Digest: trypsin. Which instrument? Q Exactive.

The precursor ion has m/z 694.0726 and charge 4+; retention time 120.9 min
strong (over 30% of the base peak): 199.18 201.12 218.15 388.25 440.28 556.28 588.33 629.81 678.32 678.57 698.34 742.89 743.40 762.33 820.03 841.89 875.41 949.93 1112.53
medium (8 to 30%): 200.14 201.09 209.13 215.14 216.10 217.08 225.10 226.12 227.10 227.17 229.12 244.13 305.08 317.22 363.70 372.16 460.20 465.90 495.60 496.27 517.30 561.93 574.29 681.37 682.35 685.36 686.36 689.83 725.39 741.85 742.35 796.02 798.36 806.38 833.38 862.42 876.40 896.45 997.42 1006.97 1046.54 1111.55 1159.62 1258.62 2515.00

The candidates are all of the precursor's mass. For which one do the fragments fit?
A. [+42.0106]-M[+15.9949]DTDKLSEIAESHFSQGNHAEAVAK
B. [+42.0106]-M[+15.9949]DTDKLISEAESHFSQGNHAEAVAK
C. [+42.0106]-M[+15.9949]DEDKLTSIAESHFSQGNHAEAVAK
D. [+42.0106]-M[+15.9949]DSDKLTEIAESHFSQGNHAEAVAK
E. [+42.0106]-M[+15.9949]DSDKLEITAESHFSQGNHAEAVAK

B ([+42.0106]-M[+15.9949]DTDKLISEAESHFSQGNHAEAVAK).

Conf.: almost certain, 99%
Annotated peaks:
LI-CO internal: 199.18
y2-H2O: 200.14
EA internal: 201.09
y2-NH3: 201.12
SQ internal: 216.10
DT internal: 217.08
y2: 218.15
SH internal: 225.10
LI internal: 227.17
DK internal: 244.13
b2: 305.08
y3: 317.22
SHF internal: 372.16
y4: 388.25
DTDK internal: 460.20
y13+++: 465.90
y5: 517.30
y11++: 556.28
y6: 588.33
y12++: 629.81
y13-NH3++: 689.83
y13++: 698.34
y7: 725.39
y14++: 741.85
y14++ M+1: 742.35
b6: 762.33
b21+++: 796.02
y15++: 806.38
y16-NH3++: 833.38
y16++: 841.89
b7: 875.41
b24+++: 876.40
y9: 896.45
y18++: 949.93
y11: 1111.55
y12: 1258.62